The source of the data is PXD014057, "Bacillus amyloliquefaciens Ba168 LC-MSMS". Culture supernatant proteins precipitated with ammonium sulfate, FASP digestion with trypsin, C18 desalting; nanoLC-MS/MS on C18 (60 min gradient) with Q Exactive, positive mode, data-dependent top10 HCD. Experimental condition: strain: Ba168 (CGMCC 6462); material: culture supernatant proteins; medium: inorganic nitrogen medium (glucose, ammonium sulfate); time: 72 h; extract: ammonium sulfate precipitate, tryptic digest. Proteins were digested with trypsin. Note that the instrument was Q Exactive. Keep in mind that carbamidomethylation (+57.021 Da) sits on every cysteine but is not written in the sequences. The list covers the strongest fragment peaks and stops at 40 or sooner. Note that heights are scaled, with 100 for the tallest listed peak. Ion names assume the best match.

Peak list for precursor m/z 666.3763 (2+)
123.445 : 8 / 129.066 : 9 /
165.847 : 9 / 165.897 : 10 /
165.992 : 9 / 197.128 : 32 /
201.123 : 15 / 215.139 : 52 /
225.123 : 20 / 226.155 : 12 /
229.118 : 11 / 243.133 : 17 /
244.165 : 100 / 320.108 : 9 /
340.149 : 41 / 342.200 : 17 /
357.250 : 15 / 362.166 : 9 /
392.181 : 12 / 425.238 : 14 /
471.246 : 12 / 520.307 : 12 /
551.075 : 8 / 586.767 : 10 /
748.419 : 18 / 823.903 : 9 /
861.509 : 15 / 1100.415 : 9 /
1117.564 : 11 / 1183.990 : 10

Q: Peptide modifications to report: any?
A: No, there is none to report.

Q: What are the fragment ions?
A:
- 244.165: y2
- 357.250: y3
- 520.307: y4
- 748.419: y6
- 861.509: y7
- 243.133: b2
- 471.246: b4
- 226.155: y2-H2O
- 225.123: b2-H2O
- 340.149: b3-H2O
- 215.139: a2
- 201.123: internal LD-CO
- 229.118: internal LD
- 342.200: internal LDI
- 392.181: internal EVY

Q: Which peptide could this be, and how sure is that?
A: {"ELDILEVYLPK": "99%"}

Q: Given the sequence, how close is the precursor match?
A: A theoretical m/z of 666.3765 puts the error at -0.3 ppm.

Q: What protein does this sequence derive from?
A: GatB/YqeY domain-containing protein (BKP66_12810, A0AAP3YBM0), residues 83 to 93.

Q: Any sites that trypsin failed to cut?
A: None were missed.